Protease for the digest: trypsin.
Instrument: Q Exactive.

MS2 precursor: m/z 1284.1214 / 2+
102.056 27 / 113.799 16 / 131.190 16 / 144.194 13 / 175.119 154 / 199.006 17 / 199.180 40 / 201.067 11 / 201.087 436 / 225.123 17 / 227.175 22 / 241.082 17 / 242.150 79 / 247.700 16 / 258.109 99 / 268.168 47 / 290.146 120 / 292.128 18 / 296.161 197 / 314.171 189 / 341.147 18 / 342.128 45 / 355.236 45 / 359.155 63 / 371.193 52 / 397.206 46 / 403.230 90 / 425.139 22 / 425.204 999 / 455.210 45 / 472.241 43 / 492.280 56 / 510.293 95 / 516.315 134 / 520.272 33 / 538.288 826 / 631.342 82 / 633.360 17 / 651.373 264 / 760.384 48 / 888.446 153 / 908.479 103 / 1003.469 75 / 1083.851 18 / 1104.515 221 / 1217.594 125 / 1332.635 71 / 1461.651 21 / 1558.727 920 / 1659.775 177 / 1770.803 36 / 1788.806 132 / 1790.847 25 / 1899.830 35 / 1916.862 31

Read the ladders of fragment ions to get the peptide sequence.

With m/z 1284.1214 and charge 2+, the precursor has a neutral mass of 2566.228 Da.

y series (read from the C-terminus; start 19.018, water plus a proton):
y1 175.119: +156.101 = R
y2 290.146: +115.027 = D
y3 403.230: +113.084 = L/I
y4 516.315: +113.085 = L/I
y5 631.342: +115.027 = D
y6 760.384: +129.042 = E
y7 888.446: +128.062 = Q
y8 1003.469: +115.023 = D
y9 1104.515: +101.046 = T
y10 1217.594: +113.079 = L/I
y11 1332.635: +115.041 = D
y13 1558.727: +226.092 = a gap that may be E + P (this step gives no order)
y14 1659.775: +101.048 = T
y15 1788.806: +129.031 = E
y16 1916.862: +128.056 = Q
Delta mass, final y ion to intact peptide (MH+): 650.37 = residues not identified by this step

b-ion series, N-terminus onward, starting at 1.007 (a proton):
b 225.123: +224.116 = residues not identified by this step
b 296.161: +71.038 = A
b 425.204: +129.043 = E
b 538.288: +113.084 = L/I
b 651.373: +113.085 = L/I
b 908.479: +257.106 = a gap that may be A + W, or E + Q (this step gives no order)

Partial sequence: (224.116 Da)AELLQET(226.092 Da)DLTDQEDLLDR. L = Leu or Ile.

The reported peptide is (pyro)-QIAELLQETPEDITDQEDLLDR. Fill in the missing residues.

- (pyro)-QI: calculated 224.116, observed 224.116
- PE: calculated 226.095, observed 226.092
Whole peptide: calculated 2566.229 Da, measured 2566.228.

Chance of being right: 99%
Identified fragments: b4 (425.204), y13 (1558.727), b5 (538.288), int(AE) (201.087), b6 (651.373), y9 (1104.515), b3 (296.161), int(IAE) (314.171), y14 (1659.775), y1 (175.119), y7 (888.446), y4 (516.315), y15 (1788.806), y10 (1217.594), y2 (290.146), b8 (908.479), int(QE) (258.109), a5 (510.293), y3 (403.230), y5 (631.342), int(LQ) (242.150), y8 (1003.469), y11 (1332.635), int(QET) (359.155), int(LQE) (371.193), y6 (760.384), a3 (268.168), a4 (397.206), int(LLQ) (355.236), int(PED) (342.128), int(LQET) (472.241), int(LL-CO) (199.180), y15-H2O (1770.803), y16-NH3 (1899.830), b5-H2O (520.272), y16 (1916.862), immonium E (102.056), b16-NH3 (1790.847), int(LL) (227.175), int(QET-H2O) (341.147), b2 (225.123), b6-H2O (633.360)